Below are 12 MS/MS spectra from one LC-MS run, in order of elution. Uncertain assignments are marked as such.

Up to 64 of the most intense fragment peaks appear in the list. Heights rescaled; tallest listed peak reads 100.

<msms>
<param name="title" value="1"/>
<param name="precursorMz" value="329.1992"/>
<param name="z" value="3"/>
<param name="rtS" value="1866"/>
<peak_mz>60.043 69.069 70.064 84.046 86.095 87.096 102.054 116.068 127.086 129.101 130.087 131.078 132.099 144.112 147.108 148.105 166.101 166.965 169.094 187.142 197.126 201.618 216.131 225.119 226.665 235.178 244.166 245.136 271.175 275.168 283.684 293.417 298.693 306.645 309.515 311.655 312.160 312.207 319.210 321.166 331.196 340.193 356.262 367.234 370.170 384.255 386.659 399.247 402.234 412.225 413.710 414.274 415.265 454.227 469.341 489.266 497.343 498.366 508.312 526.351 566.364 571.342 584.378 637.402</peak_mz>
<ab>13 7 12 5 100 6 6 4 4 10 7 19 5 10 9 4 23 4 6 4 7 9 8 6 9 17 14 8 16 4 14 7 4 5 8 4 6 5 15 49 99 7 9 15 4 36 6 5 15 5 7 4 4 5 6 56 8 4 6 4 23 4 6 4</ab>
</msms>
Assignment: none found

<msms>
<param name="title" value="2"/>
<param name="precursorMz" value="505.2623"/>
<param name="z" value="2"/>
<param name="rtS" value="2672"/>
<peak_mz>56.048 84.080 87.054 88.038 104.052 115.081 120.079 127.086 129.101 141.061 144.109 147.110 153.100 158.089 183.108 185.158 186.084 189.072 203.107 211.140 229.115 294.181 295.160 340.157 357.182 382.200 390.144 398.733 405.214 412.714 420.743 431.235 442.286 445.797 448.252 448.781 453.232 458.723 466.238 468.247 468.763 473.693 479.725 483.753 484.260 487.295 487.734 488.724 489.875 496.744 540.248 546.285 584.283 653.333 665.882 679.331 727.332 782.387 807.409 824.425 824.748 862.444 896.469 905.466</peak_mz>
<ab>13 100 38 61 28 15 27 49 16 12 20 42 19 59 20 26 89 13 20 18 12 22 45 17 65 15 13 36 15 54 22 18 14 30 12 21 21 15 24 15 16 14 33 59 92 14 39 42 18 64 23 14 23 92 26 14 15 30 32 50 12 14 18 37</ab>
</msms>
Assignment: NAK(carb)IDMFK (strong)
Mods: carbamylation on K3 | Share of listed intensity explained: 45% | Backbone bonds with an ion: 5 of 7 | Order taken from the database: N1-A2, D5-M6
Explained peaks:
* 84.080 = immonium K-NH3
* 87.054 = a1+
* 88.038 = immonium D
* 104.052 = immonium M
* 120.079 = immonium F
* 129.101 = y1-H2O+
* 147.110 = y1+
* 158.089 = a2+
* 186.084 = b2+
* 294.181 = y2+
* 340.157 = b3-NH3+
* 357.182 = b3+
* 412.714 = y6++
* 496.744 = prec-NH3++
* 540.248 = y4+
* 653.333 = y5+
* 807.409 = y6-NH3+
* 824.425 = y6+

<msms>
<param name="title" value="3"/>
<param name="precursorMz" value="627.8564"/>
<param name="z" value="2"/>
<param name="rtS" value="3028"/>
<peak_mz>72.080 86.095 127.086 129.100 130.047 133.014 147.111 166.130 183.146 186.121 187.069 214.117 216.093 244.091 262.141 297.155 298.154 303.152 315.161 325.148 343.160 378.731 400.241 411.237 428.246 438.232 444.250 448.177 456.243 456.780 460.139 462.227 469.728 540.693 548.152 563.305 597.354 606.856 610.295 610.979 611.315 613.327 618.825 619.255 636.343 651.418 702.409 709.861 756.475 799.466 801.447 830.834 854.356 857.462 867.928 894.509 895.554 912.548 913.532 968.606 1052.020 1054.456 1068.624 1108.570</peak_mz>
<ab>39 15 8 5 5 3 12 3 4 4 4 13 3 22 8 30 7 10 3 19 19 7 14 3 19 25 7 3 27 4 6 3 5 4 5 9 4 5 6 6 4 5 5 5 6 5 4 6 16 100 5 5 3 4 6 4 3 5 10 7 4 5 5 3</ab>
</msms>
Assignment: EGGVLPGIK(carb)VDK (strong)
Mods: carbamylation on K9 | Share of listed intensity explained: 57% | Backbone bonds with an ion: 8 of 11 | Order taken from the database: E1-G2, G7-K9
Explained peaks:
* 72.080 = immonium V
* 86.095 = immonium L/I
* 147.111 = y1+
* 187.069 = b2+
* 214.117 = int GGV
* 244.091 = b3+
* 262.141 = y2+
* 325.148 = b4-H2O+
* 343.160 = b4+
* 400.241 = y7++
* 428.246 = a5+
* 438.232 = b5-H2O+
* 456.243 = b5+
* 456.780 = y8++
* 702.409 = y6+
* 799.466 = y7+
* 894.509 = b9+
* 912.548 = y8+
* 1068.624 = y10+

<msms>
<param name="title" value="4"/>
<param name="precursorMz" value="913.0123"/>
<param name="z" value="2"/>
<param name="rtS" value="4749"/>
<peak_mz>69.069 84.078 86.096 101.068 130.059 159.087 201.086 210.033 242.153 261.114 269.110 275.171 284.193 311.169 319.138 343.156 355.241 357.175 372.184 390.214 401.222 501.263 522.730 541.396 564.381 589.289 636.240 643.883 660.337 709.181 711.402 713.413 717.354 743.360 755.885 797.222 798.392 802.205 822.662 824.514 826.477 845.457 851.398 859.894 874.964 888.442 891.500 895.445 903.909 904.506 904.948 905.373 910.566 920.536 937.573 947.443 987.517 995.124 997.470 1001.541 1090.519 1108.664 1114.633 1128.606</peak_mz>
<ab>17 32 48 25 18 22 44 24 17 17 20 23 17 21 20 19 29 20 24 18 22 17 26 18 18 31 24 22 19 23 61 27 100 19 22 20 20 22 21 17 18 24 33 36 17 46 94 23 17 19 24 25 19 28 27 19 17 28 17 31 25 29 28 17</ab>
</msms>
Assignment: LDQLQLLLK(carb)GAAENGAK (strong)
Mods: carbamylation on K9 | Share of listed intensity explained: 33% | Backbone bonds with an ion: 8 of 16 | Order taken from the database: L1-Q3, L4-L6, A12-N14, G15-K17
Explained peaks:
* 86.096 = immonium L/I
* 275.171 = y3+
* 357.175 = b3+
* 372.184 = y4-NH3+
* 501.263 = y10++
* 589.289 = y6+
* 660.337 = y7+
* 711.402 = b6+
* 717.354 = y8+
* 888.442 = y9+
* 904.506 = prec-NH3++
* 920.536 = b8-NH3+
* 937.573 = b8+
* 1001.541 = y10+
* 1108.664 = b9+
* 1114.633 = y11+

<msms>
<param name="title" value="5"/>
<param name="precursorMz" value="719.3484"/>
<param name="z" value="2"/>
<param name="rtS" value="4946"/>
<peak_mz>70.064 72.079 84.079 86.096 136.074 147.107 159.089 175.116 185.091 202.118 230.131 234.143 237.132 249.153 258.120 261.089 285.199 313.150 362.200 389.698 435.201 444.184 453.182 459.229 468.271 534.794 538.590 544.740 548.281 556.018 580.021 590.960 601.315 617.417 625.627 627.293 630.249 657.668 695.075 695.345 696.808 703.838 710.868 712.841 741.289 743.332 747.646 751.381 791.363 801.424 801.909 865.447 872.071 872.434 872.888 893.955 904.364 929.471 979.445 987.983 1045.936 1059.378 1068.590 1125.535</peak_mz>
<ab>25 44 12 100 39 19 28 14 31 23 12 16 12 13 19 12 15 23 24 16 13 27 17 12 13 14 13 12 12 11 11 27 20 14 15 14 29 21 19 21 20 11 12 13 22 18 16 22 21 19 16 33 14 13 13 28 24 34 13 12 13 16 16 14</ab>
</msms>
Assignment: (fo)-GVQMEGLFWGASK (strong)
Mods: formylation on the N-terminus | Share of listed intensity explained: 35% | Backbone bonds with an ion: 9 of 12 | Order taken from the database: G1-V2, G10-A11, S12-K13
Explained peaks:
* 72.079 = immonium V
* 84.079 = immonium K-NH3
* 86.096 = immonium L/I
* 159.089 = immonium W
* 185.091 = b2+
* 234.143 = y2+
* 313.150 = b3+
* 362.200 = y4+
* 444.184 = b4+
* 548.281 = y5+
* 627.293 = y11++
* 630.249 = b6+
* 695.345 = y6+
* 743.332 = b7+
* 865.447 = y8+
* 1125.535 = y10+

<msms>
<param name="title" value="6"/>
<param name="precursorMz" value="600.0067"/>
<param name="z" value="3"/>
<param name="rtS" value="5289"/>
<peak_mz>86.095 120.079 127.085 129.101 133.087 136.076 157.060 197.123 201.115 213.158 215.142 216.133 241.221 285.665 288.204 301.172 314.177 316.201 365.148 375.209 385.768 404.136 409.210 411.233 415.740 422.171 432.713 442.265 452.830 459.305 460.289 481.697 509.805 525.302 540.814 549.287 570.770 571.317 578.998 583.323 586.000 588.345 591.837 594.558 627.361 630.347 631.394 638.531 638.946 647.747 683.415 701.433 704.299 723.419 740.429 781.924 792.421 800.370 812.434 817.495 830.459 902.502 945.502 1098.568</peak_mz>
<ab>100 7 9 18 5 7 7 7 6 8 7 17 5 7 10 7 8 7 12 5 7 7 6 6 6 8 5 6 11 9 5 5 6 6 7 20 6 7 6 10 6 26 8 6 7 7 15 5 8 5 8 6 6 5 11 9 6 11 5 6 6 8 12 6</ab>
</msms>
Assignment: SKPGVSALIDELEK(carb)LR (strong)
Mods: carbamylation on K14 | Share of listed intensity explained: 42% | Backbone bonds with an ion: 9 of 15 | Order taken from the database: S1-K2, P3-A7, L15-R16
Explained peaks:
* 86.095 = immonium L/I
* 216.133 = b2+
* 288.204 = y2+
* 314.177 = b7++
* 415.740 = y6++
* 459.305 = y3+
* 525.302 = int PGVSAL
* 549.287 = b11++
* 571.317 = y4-NH3+
* 588.345 = y4+
* 683.415 = y5-H2O+
* 701.433 = y5+
* 740.429 = b8+
* 830.459 = y6+
* 945.502 = y7+

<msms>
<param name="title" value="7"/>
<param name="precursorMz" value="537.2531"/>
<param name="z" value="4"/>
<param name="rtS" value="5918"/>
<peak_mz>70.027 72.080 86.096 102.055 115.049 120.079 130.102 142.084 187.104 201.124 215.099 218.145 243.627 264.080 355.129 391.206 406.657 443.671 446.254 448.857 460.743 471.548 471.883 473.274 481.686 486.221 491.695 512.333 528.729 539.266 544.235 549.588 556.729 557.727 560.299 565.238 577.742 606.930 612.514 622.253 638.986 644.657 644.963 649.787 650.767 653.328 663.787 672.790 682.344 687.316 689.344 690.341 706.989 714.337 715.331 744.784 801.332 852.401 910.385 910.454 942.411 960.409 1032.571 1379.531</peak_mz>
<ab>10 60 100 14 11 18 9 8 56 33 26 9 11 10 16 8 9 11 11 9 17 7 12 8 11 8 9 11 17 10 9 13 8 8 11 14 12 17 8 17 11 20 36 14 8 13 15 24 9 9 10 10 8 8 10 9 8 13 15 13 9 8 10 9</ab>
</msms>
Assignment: DVLDGSSVGFVETLENDLAK and a calcium ion in place of two protons (+37.947 Da), position not fixed by the fragments (weak)
Explained peaks:
* 72.080 = immonium V
* 86.096 = immonium L/I
* 102.055 = immonium E
* 120.079 = immonium F
* 187.104 = a2+
* 201.124 = y2-NH3+
* 215.099 = b2+
* 218.145 = y2+
* 446.254 = y4+
* 560.299 = y5+
* 649.787 = y11-H2O++
* 687.316 = y12++
* 689.344 = y6+
* 852.401 = y16++

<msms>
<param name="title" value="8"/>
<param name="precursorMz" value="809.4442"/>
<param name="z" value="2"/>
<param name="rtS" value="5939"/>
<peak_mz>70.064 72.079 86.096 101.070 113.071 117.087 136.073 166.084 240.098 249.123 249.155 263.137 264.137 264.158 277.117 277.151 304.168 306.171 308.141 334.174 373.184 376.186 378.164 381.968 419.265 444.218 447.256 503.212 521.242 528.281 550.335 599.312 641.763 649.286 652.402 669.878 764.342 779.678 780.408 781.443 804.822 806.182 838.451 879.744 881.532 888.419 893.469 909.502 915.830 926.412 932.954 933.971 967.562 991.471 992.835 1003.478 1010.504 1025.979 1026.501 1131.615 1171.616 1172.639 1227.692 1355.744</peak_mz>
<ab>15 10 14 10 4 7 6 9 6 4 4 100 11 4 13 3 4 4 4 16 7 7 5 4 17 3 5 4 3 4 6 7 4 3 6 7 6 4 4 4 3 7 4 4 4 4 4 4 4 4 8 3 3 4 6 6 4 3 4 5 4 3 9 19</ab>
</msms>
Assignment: IYGIPLGGTIIEQPF (moderate)
Explained peaks:
* 70.064 = immonium P
* 86.096 = immonium L/I
* 101.070 = immonium Q
* 136.073 = immonium Y
* 166.084 = y1+
* 249.155 = a2+
* 263.137 = y2+
* 277.151 = b2+
* 334.174 = b3+
* 373.184 = y3-H2O+
* 447.256 = b4+
* 503.212 = y4-NH3+
* 967.562 = b10-H2O+
* 1171.616 = y11+
* 1227.692 = b12+
* 1355.744 = b13+

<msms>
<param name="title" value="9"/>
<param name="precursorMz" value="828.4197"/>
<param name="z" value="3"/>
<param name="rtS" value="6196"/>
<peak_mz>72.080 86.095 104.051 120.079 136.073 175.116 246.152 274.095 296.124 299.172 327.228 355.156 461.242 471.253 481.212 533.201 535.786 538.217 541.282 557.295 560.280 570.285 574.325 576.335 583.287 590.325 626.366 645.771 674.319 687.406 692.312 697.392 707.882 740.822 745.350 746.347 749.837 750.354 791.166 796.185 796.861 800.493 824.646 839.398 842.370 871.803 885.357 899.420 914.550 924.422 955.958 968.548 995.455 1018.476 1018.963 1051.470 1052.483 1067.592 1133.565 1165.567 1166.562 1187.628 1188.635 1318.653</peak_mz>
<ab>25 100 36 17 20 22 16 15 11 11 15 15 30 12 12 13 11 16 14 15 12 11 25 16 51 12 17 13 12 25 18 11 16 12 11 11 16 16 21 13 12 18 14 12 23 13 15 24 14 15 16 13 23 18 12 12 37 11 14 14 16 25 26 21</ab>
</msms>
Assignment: IDDHVACAVAGIMSDANILINTAR (very strong)
Mods: none | Share of listed intensity explained: 56% | Backbone bonds with an ion: 15 of 23 | Order taken from the database: I1-H4, V5-V9, N21-T22
Explained peaks:
* 72.080 = immonium V
* 86.095 = immonium L/I
* 104.051 = immonium M
* 175.116 = y1+
* 246.152 = y2+
* 461.242 = y4+
* 481.212 = b4+
* 557.295 = y5-NH3+
* 574.325 = y5+
* 583.287 = b12++
* 687.406 = y6+
* 692.312 = b14++
* 707.882 = y13-NH3++
* 740.822 = b15-H2O++
* 749.837 = b15++
* 800.493 = y7+
* 842.370 = b17++
* 914.550 = y8+
* 924.422 = b9+
* 968.548 = y9-NH3+
* 995.455 = b10+
* 1052.483 = b11+
* 1165.567 = b12+
* 1166.562 = b12+ iso1
* 1187.628 = y11+
* 1188.635 = y11+ iso1
* 1318.653 = y12+

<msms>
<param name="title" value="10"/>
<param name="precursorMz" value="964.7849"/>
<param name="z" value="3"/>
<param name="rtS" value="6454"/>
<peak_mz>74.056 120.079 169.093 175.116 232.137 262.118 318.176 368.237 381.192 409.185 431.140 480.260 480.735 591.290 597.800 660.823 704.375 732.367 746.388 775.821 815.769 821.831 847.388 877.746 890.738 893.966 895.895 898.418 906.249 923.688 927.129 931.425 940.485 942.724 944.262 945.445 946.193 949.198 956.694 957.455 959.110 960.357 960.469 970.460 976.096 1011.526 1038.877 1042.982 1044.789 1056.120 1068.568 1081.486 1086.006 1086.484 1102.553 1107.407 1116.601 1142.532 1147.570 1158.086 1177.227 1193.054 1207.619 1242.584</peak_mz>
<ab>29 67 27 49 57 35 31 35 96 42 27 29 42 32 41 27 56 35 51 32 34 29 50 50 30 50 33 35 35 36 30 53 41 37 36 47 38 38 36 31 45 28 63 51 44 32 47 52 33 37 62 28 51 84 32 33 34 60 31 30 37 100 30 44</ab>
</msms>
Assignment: GFGFVTLSSESEVEDAIAALDGQSLDGR, carrying a sodium ion in place of a proton (+21.982 Da) at an undetermined site (weak)
Explained peaks:
* 120.079 = immonium F
* 175.116 = y1+
* 232.137 = y2+
* 262.118 = b3+
* 381.192 = a4+
* 409.185 = b4+
* 480.735 = y9++
* 591.290 = b6-H2O+
* 704.375 = b7-H2O+
* 732.367 = y7+
* 847.388 = y8+
* 877.746 = y25+++
* 959.110 = prec-NH3+++
* 960.469 = y9+
* 1086.006 = y21++
* 1102.553 = y11+
* 1142.532 = y22++
* 1193.054 = y23++
* 1242.584 = y24++

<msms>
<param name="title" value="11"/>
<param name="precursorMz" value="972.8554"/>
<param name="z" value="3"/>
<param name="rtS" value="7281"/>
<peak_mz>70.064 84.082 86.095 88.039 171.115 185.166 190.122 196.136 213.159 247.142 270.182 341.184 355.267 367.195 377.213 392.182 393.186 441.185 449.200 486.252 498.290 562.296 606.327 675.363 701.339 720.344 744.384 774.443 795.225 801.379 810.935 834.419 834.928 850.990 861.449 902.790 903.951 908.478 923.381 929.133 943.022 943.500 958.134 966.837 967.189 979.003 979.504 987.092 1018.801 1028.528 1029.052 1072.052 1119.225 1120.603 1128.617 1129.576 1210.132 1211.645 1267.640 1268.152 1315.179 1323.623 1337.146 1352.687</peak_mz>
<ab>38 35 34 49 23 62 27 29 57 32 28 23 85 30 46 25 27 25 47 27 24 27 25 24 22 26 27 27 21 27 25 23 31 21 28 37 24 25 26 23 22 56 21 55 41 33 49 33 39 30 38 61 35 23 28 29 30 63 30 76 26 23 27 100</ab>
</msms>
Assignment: LVGIDYLSVAAFN(deam)DLIPSHLVFLENR (moderate)
Explained peaks:
* 70.064 = immonium P
* 86.095 = immonium L/I
* 88.039 = immonium D
* 185.166 = a2+
* 213.159 = b2+
* 270.182 = b3+
* 392.182 = int IDY
* 449.200 = int GIDY
* 498.290 = b5+
* 606.327 = y10++
* 774.443 = b7+
* 943.500 = y16++
* 966.837 = prec-H2O+++
* 967.189 = prec-NH3+++
* 979.003 = y17++
* 979.504 = y17++ iso1
* 1028.528 = y18++
* 1072.052 = y19++
* 1128.617 = y20++
* 1210.132 = y21++
* 1211.645 = y10+
* 1267.640 = y22++
* 1268.152 = y22++ iso1
* 1315.179 = y23-H2O++
* 1352.687 = y24++

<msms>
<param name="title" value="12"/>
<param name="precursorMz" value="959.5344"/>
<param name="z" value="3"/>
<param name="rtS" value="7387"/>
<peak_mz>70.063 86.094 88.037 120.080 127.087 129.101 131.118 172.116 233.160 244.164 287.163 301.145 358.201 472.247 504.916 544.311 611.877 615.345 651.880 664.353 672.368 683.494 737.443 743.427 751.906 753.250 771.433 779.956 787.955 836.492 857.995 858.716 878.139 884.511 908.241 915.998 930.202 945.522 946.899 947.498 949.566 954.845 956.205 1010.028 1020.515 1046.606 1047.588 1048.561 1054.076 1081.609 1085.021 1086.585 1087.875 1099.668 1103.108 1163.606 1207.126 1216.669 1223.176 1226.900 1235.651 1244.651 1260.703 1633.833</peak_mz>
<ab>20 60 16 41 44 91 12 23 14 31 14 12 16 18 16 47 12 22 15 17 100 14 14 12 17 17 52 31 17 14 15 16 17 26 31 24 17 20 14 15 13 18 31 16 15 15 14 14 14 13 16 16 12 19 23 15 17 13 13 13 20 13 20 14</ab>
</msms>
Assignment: unidentified

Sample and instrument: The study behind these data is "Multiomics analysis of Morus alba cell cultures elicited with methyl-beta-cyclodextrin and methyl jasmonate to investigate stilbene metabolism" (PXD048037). The analysed material came from Morus alba. The sample: material: suspension culture cells; extract: total protein, phenol extraction, tryptic digest. The protein sample was treated with trypsin for digestion. How were the spectra acquired? On 6550 iFunnel Q-TOF LC/MS, using CID.